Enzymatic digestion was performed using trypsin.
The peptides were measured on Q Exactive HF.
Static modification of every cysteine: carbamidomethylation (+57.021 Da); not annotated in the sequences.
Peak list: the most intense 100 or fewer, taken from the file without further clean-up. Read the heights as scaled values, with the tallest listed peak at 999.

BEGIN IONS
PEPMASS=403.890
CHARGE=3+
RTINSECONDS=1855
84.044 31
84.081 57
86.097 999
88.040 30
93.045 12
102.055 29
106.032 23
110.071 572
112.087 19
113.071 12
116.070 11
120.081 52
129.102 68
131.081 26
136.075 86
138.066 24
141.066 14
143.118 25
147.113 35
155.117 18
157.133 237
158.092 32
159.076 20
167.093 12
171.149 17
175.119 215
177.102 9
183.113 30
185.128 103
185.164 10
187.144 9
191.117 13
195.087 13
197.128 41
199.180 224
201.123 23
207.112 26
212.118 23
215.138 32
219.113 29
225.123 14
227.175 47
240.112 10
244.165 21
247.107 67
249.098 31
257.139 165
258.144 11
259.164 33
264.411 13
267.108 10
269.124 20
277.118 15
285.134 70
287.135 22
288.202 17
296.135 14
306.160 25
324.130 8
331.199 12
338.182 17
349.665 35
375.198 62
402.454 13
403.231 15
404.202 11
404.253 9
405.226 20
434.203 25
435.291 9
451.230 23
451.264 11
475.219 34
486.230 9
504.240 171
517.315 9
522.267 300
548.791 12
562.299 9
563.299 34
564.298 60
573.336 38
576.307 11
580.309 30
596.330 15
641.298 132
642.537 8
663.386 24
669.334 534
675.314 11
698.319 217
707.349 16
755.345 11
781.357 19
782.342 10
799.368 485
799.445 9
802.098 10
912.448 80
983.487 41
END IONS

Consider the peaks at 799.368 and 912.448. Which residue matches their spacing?
gap=113.080; residue=leucine or isoleucine (L/I); residue mass=113.084

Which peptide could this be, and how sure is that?
IIALTGHEAER
Reliability: 0.99

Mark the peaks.
84.044  imm. E-H2O
86.097  imm. L/I
102.055  imm. E
110.071  imm. H
112.087  imm. R-NH3
131.081  internal-TG-CO
141.066  internal-TG-H2O
157.133  internal-IA-CO
158.092  y1-NH3
159.076  internal-TG
167.093  internal-GH-CO
175.119  y1
185.128  internal-IA
187.144  internal-LT-CO
195.087  internal-GH
197.128  internal-LT-H2O
199.180  a2
215.138  internal-LT
227.175  b2
249.098  internal-HE-H2O
267.108  internal-HE
287.135  y2-NH3
296.135  internal-TGH
324.130  internal-GHE
349.665  y6++
375.198  y3
486.230  y4-H2O
504.240  y4
548.791  y10++
641.298  y5
698.319  y6
781.357  y7-H2O
782.342  y7-NH3
799.368  y7
912.448  y8
983.487  y9